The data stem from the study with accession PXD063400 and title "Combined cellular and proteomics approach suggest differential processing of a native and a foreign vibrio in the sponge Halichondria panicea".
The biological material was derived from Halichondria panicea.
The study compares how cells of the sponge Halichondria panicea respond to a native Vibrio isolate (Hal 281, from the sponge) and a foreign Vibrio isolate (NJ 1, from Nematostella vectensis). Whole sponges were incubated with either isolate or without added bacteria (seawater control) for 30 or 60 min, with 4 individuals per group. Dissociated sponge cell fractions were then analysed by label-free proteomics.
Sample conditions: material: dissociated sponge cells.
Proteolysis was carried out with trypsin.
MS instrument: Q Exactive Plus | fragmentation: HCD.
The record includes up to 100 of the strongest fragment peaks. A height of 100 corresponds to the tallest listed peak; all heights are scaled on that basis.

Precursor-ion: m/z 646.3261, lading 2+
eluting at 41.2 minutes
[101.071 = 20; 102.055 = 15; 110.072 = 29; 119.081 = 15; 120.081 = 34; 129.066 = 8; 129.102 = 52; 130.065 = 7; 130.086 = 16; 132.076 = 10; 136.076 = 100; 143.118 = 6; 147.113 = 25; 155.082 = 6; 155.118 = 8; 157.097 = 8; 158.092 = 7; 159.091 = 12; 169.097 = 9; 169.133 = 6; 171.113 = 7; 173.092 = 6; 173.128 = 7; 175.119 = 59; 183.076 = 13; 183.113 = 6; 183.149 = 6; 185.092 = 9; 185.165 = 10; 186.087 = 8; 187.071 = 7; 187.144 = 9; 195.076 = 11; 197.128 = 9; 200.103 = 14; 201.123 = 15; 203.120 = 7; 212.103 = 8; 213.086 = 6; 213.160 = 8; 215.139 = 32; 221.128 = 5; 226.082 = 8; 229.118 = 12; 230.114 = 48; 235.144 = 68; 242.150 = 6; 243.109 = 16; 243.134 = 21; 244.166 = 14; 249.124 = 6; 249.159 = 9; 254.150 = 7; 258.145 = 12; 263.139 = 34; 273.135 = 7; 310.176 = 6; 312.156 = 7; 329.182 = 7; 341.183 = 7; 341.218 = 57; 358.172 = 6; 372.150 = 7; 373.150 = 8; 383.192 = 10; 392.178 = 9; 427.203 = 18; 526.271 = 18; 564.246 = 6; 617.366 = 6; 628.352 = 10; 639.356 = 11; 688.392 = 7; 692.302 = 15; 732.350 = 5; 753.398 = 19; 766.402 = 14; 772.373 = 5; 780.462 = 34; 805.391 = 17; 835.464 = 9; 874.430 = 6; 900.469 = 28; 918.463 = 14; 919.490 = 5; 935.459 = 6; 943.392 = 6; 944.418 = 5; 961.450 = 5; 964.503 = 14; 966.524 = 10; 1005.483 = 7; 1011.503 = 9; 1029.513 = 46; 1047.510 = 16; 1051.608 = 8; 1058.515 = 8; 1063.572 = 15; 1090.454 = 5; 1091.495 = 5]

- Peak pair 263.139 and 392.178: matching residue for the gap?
  A residue mass of 129.043, that of glutamate (E), matches the observed gap of 129.039.

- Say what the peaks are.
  {"y1 +R": 175.12, "y3 +HD": 427.20, "y4 +V": 526.27, "y5 +L": 639.36, "y6 +N": 753.40, "y7 +F": 900.47, "y8 +E": 1029.51, "b2 +YV": 263.14, "b3 +E": 392.18, "y1-NH3": 158.09, "y8-H2O": 1011.50, "a2": 235.14, "imm(E)": 102.06, "imm(H)": 110.07, "imm(F)": 120.08, "imm(Y)": 136.08}

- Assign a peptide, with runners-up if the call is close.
  YVEFNLVHDR
Match confidence: 99%
Runners-up: n/a

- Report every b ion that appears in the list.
  b2 and b3.

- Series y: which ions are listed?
  y1, y3, y4, y5, y6, y7 and y8.